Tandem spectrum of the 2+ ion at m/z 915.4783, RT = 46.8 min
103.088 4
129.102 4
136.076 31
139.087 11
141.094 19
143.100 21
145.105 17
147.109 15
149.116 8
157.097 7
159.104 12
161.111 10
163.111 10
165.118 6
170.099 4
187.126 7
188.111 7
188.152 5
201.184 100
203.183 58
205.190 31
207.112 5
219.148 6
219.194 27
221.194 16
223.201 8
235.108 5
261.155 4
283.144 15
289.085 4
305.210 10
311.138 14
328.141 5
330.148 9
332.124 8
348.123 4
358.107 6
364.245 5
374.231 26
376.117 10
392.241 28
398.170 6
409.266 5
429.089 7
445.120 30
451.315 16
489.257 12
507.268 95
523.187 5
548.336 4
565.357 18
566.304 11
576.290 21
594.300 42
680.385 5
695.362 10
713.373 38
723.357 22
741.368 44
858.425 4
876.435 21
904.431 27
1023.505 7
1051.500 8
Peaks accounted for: 136.076 (immonium Y); 305.210 (intact tag); 364.245 (a1); 392.241 (b1); 398.170 (SFY internal); 451.315 (y1); 489.257 (b2-H2O); 507.268 (b2); 548.336 (y2-NH3); 565.357 (y2); 566.304 (a3); 576.290 (b3-H2O); 594.300 (b3); 680.385 (y3); 713.373 (a4); 723.357 (b4-H2O); 741.368 (b4); 876.435 (a5); 904.431 (b5); 1023.505 (a6); 1051.500 (b6)
Suggested sequence: [iTRAQ8plex]-SDSFYFVDNK[iTRAQ8plex]
Chance of being right: 99%
Theoretical neutral mass: 1828.9457 Da
Precursor mass error: -2.0 ppm
Intensity explained: 44%
Cleavages seen: 9 of 9
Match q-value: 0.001
Precursor neutral mass: 1828.942 Da
Residues the ladder does not order: none

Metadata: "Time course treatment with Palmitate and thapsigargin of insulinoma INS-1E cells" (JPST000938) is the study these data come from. Biological source: Rattus rattus. Rat INS-1E insulinoma cells were treated with palmitate or thapsigargin over a time course (0, 4, 16, 24 h) in biological duplicate, each set labelled with iTRAQ 8-plex. The study maps the beta-cell proteome response to lipotoxicity and ER stress. Conditions of this sample: material: INS-1E insulinoma cells; strain: INS-1E. The digestion used trypsin. Instrument: LTQ Orbitrap Velos; fragmentation: HCD.